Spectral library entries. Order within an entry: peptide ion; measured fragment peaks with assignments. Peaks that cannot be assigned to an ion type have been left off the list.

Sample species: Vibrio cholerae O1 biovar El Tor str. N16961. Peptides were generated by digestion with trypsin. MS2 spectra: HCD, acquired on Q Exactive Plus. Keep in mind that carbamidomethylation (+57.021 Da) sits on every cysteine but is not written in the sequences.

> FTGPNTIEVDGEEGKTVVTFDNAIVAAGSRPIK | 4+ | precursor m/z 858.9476
102.0546	4	E immonium
120.0800	48	F immonium
129.1013	20	y1-H2O
147.1116	7	y1
155.0805	7	internal GP
186.1224	7	internal GK
201.1226	12	internal TV
212.1014	10	internal PN
215.1377	4	internal TI
221.1271	39	a2
231.1115	13	b2-H2O
249.1217	27	b2
269.1225	4	internal GPN
288.1323	15	b3-H2O
357.2467	9	y3
370.1674	12	internal TGPN
377.1424	7	internal FDN
449.7743	13	y9++
506.3158	4	y10++
600.3735	4	y5
657.3999	46	y6
713.3588	9	b7-H2O
714.3468	7	b7-NH3
728.4360	54	y7
780.4199	9	y15++
799.4745	94	y8
825.4238	7	y24+++
829.9508	10	y16++
879.4863	8	y17++
898.5415	100	y9
901.4559	17	y26+++
930.0175	13	y18++
939.1577	7	y27+++
1011.6351	24	y10
1062.2078	7	y31+++
1196.6921	6	y12
1287.1617	7	y25++
1351.6881	4	y26++
How sure: near certain

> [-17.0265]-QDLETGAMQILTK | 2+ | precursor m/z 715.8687
102.0553	28	E immonium
129.1023	25	y1-H2O
130.0863	12	y1-NH3
147.1127	26	y1
213.0864	17	internal ET-H2O
231.0978	10	internal ET
243.1337	32	internal LE
248.1605	47	y2
260.1046	12	internal MQ
312.1553	25	a3
340.1500	41	b3
361.2440	47	y3
373.1906	10	internal MQI
469.1898	18	b4
474.3296	26	y4
552.2263	15	b5-H2O
570.2405	19	b5
602.3876	22	y5
698.2961	16	b7
733.4271	61	y6
804.4637	28	y7
861.4862	100	y8
962.5334	74	y9
How sure: very likely

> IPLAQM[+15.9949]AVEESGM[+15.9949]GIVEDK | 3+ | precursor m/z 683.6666
101.0701	15	Q immonium
102.0541	18	E immonium
129.1014	100	y1-H2O
130.0852	19	y1-NH3
147.1117	33	y1
262.1389	14	y2
391.1794	19	y3
490.2503	12	y4
523.3193	10	b5
660.3535	18	y6
670.3519	16	b6
741.3911	63	b7
840.4525	33	b8
864.4128	16	y8
951.4374	33	y9
969.4925	13	b9
1080.4731	13	y10
How sure: near certain